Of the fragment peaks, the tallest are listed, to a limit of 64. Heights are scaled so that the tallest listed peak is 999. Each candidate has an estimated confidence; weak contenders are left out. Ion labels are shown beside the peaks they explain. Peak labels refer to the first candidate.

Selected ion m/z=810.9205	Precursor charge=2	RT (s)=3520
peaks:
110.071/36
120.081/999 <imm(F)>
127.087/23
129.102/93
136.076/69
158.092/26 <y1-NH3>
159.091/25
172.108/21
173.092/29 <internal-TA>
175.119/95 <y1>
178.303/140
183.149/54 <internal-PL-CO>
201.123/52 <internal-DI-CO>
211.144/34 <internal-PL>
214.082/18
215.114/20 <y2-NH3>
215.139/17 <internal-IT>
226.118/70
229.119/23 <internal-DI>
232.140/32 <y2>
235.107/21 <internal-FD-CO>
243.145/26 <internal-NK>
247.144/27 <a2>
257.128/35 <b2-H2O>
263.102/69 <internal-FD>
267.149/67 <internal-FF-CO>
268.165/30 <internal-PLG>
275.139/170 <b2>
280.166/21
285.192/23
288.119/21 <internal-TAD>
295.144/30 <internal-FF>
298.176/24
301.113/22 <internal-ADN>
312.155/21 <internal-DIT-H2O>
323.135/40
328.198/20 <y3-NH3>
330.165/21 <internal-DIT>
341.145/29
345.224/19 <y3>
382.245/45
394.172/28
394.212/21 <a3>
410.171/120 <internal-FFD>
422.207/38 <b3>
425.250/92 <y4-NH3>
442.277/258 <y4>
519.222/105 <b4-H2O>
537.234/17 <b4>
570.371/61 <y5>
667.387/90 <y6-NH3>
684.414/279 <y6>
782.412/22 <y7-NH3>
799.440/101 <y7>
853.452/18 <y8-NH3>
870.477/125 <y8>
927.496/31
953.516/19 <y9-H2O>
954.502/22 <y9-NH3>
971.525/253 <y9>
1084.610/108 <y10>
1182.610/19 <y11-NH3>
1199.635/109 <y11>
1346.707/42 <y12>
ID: [Formyl]-VFFDITADNKPLGR (fairly confident)
Mods: formylation on the N-terminus | Chemical formula: C74H113N19O22 | Monoisotopic mass: 1619.8308 Da | Precursor error: -2.7 ppm | Intensity explained: 84% | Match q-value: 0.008 | Protein: Peptidyl-prolyl cis-trans isomerase (J7K1F3) | Residues: 6-19 | Species: Scylla paramamosain

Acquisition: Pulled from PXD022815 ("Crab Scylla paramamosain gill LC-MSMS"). The sample was taken from Scylla paramamosain. The protein sample was treated with trypsin for digestion. The spectra come from Orbitrap Fusion Lumos, and fragmentation was by HCD.